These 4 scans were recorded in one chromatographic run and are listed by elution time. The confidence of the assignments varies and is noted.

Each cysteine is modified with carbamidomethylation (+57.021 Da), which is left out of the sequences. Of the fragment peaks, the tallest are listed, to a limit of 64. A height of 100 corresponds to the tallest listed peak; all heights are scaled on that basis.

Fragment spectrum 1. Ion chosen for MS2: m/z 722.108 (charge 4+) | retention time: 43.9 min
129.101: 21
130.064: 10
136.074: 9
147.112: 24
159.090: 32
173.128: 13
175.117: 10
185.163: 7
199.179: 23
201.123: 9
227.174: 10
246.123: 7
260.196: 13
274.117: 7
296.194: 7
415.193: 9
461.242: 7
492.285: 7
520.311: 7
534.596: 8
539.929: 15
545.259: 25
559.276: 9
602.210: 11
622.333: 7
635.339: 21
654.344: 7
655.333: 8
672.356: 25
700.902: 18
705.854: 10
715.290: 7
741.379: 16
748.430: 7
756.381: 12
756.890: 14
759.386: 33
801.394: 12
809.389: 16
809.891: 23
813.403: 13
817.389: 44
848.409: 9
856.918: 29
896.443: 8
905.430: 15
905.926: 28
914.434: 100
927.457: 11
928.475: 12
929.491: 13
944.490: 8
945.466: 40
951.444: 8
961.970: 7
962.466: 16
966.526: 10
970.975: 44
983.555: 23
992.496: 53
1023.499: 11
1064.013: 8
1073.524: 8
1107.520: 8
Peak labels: 147.112 [y1], 260.196 [y2], 1023.499 [y8], 655.333 [y11++], 705.854 [y12++], 756.381 [y13++], 813.403 [y14++], 856.918 [y15++], 914.434 [y16++], 970.975 [y17++], 1064.013 [y18++], 1107.520 [y19++], 559.276 [b5], 672.356 [b6], 759.386 [b7], 945.466 [b8], 129.101 [y1-H2O], 848.409 [y15-NH3++], 905.430 [y16-H2O++], 905.926 [y16-NH3++], 961.970 [y17-H2O++], 962.466 [y17-NH3++], 654.344 [b6-H2O], 741.379 [b7-H2O], 927.457 [b8-H2O], 173.128 [internal-IS-CO], 201.123 [internal-IS], 246.123 [internal-SW-CO], 274.117 [internal-SW], 159.090 [Imm-W], 756.890 [y13++ isotope]
Peptide: KAEETISWLDSNTTASKEEFDDKLK (99%)

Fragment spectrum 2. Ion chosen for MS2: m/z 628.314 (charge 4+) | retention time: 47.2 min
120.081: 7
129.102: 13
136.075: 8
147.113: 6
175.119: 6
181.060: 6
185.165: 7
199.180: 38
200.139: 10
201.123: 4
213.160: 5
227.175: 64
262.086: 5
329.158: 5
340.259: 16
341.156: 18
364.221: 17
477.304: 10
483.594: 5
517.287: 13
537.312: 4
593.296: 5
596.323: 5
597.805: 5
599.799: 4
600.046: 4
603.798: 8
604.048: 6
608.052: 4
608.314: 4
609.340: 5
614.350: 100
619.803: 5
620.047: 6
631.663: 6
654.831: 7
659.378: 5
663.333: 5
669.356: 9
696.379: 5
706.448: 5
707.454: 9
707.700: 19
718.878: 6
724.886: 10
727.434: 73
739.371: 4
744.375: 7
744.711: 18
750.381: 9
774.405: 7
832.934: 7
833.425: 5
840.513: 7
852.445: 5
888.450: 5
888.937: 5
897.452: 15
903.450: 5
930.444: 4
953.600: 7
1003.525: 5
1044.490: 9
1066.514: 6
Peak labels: 175.119 [y1], 659.378 [y5], 774.405 [y6], 903.450 [y7], 1066.514 [y8], 597.805 [y9++], 654.831 [y10++], 718.878 [y11++], 517.287 [y12+++], 832.934 [y13++], 897.452 [y14++], 631.663 [y15+++], 1003.525 [y16++], 669.356 [y16+++], 707.700 [y17+++], 750.381 [y18+++], 599.799 [y19++++], 262.086 [b2], 888.450 [y14-H2O++], 888.937 [y14-NH3++], 136.075 [Imm-Y], 600.046 [y19++++ isotope]
Peptide: NM(ox)QDLVEDLKNKYEDEINKR (99%)

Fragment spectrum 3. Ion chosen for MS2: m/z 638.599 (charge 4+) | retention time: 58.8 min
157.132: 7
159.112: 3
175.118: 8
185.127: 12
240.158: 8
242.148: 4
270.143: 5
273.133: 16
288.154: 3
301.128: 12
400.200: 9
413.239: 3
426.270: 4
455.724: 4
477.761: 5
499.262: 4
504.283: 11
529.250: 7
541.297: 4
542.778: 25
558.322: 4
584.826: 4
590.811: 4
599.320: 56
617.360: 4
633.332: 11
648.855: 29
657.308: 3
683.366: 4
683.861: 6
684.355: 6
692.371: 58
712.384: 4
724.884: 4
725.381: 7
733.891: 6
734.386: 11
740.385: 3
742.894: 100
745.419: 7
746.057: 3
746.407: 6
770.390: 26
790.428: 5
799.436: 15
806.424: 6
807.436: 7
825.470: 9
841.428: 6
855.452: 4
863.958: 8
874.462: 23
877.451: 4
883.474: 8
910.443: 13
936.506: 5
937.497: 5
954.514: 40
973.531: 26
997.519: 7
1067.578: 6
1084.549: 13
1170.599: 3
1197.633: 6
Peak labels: no ion series assigned
Peptide: unknown

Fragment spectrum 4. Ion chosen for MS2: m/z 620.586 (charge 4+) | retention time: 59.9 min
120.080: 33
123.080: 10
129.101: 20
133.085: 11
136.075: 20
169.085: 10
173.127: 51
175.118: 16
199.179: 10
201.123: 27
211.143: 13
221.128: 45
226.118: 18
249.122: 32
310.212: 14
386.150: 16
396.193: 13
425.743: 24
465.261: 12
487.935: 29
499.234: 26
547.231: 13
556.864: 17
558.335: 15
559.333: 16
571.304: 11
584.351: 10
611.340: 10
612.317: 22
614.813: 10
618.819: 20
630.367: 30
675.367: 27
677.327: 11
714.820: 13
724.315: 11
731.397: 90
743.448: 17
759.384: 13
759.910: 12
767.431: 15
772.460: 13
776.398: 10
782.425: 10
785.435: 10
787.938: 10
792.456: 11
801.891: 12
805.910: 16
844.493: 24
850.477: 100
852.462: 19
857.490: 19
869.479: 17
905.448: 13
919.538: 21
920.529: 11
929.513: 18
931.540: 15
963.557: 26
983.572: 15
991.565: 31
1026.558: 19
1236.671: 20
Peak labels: 175.118 [y1], 850.477 [y7], 425.743 [y7++], 963.557 [y8], 1236.671 [y10], 731.397 [y12++], 487.935 [y12+++], 787.938 [y13++], 852.462 [y14++], 201.123 [b2], 677.327 [b7], 776.398 [b8], 905.448 [b9], 173.127 [a2], 386.150 [internal-PQC], 499.234 [internal-LPQC], 612.317 [internal-PQCII], 120.080 [Imm-F], 136.075 [Imm-Y]
Peptide: TVAGFSNVELPQCIIPSSYIKR (90%)

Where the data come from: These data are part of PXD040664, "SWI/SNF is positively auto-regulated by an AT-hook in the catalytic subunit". Sample species: Saccharomyces cerevisiae. The study examines how the AT-hook in the catalytic subunit Snf2 regulates yeast SWI/SNF chromatin remodeling activity. Here, purified yeast SWI/SNF bound to nucleosomes was chemically crosslinked and analysed by crosslinking mass spectrometry to map contacts of the AT-hook with the SnAC and ATPase domains and with histones. FLAG-purified SWI/SNF with 29N59 nucleosomes and Gal4-VP16, BS3 crosslinked, TCA precipitated, reduced, alkylated, trypsin digested, C18 desalted, strong cation exchange fractionated; LTQ Orbitrap Elite; pLink and Nexus crosslink search. Recorded for this sample: material: purified SWI/SNF complex bound to nucleosomes; treatment: BS3 crosslinking; dose: 115 uM BS3; time: 2 h crosslinking. Proteolysis was carried out with trypsin. MS/MS on LTQ Orbitrap Elite, fragmentation by HCD.